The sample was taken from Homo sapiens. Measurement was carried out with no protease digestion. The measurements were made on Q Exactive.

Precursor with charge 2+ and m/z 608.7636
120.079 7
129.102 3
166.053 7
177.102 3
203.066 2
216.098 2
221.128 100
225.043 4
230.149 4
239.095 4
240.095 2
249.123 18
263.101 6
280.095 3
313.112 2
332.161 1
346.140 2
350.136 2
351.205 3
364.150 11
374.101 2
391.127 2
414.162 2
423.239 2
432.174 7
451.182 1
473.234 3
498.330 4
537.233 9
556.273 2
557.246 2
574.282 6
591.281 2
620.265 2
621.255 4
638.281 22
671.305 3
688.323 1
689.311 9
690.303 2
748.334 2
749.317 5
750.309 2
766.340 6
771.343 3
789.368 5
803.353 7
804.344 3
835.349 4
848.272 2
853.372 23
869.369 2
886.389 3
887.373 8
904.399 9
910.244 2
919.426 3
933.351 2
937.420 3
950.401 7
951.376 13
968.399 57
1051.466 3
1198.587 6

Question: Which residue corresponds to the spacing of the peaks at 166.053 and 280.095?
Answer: gap=114.042; residue=asparagine (N); residue mass=114.043

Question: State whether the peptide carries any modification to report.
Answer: Yes: oxidation on M10.

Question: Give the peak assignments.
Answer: 120.08 imm F, 166.05 y_1, 203.07 internal DS, 216.10 y_2-64, 221.13 a_2, 230.15 internal TK, 249.12 b_2, 263.10 internal FD, 280.10 y_2, 346.14 b_3-18, 350.14 internal FDS, 364.15 b_3, 391.13 y_3-18, 432.17 internal DSQT, 451.18 b_4, 473.23 y_4-64, 537.23 y_4, 574.28 y_5-64, 620.27 y_5-18, 621.26 y_5-17, 638.28 y_5, 748.33 y_6-18, 749.32 y_6-17, 766.34 y_6, 789.37 y_7-64, 853.37 y_7, 904.40 y_8-64, 937.42 b_8, 951.38 y_8-17, 968.40 y_8, 1051.47 b_9

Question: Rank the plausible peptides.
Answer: TFDSQTKENM[Oxidation] (confident, 99%)

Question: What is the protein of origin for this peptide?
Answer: DNA topoisomerase 2-alpha (TOP2A, P11388), residues 372 to 381; number of other genes with the same peptide: 1.

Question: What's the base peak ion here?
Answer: That's a_2 at m/z 221.128, in other words the first 2 residues (TF), charge 1+, minus CO.